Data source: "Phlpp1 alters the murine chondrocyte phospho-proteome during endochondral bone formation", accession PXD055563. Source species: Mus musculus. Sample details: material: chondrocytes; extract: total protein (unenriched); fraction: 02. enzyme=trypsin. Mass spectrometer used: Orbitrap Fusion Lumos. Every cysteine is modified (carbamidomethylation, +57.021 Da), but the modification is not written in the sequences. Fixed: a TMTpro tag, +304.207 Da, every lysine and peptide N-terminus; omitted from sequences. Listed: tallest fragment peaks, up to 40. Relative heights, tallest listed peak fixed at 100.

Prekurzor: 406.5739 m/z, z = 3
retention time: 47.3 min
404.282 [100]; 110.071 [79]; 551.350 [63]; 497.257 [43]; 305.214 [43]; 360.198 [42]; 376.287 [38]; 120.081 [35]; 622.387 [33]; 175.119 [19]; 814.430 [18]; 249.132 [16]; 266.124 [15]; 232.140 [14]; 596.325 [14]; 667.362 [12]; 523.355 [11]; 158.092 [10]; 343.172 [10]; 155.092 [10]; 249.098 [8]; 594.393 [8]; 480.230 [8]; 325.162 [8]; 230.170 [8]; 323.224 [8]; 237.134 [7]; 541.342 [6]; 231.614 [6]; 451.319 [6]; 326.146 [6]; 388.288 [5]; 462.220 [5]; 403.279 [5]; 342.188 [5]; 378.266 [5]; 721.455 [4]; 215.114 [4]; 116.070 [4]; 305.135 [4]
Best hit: VFAVHQGR, very strong
Taxon: Mus musculus
Precursor neutral mass: 1216.700 Da
Order not shown by the fragments: none
Identified fragments: y1 = 175.12, y2 = 232.14, y3 = 360.20, y4 = 497.26, y4++ = 249.13, y5 = 596.33, y6 = 667.36, y7 = 814.43, b1 = 404.28, b2 = 551.35, b3 = 622.39, b4 = 721.46, y1-NH3 = 158.09, y2-NH3 = 215.11, y3-H2O = 342.19, y3-NH3 = 343.17, y4-NH3 = 480.23, a1 = 376.29, a2 = 523.36, a3 = 594.39, internal-VH = 237.13, internal-HQ = 266.12, immonium H = 110.07, immonium F = 120.08, cleaved tag = 305.21